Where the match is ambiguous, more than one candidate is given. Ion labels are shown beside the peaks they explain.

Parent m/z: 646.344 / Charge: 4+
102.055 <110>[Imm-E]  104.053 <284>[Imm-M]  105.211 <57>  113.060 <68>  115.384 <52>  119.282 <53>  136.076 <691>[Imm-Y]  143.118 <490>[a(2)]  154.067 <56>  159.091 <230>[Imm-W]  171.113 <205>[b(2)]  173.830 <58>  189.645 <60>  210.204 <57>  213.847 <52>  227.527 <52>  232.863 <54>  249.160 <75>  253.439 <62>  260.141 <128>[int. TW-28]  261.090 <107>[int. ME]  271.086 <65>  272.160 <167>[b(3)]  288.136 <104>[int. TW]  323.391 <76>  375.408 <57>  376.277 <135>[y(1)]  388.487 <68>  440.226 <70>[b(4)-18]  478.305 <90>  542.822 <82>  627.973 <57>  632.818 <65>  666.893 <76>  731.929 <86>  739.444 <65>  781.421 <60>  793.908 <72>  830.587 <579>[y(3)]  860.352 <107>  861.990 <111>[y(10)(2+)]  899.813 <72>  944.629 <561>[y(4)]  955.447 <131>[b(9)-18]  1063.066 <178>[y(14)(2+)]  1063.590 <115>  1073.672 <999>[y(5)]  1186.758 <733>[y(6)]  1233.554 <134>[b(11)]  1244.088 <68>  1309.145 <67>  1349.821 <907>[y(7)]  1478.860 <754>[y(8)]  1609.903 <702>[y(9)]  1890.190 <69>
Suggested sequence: GITWGEDTLMEYLENPK(+229.16)K(+229.16) - confident
Modifications: a TMT 6/10/11-plex tag on K17 and a TMT 6/10/11-plex tag on K18
Theoretical neutral mass: 2581.3504 Da
Cleavages seen: 12 of 17
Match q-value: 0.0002
From protein: Cytochrome c, somatic (Cycs, P62897)
Position in protein: 57-74
Species: Mus musculus
Residues whose order the peaks leave open: G1-I2, G5-T8, P16-K17

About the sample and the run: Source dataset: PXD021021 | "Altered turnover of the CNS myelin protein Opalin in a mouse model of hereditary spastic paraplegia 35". This sample is of Mus musculus origin. Recorded for this sample: material: brain myelin; mixed conditions: wild type and FA2H knockout at 6, 13 and 17 months. Proteins were proteolysed with trypsin. Acquisition instrument: LTQ Orbitrap Velos. The peak lists were processed by MaxQuant, which moves fragments of known charge to their 1+ m/z.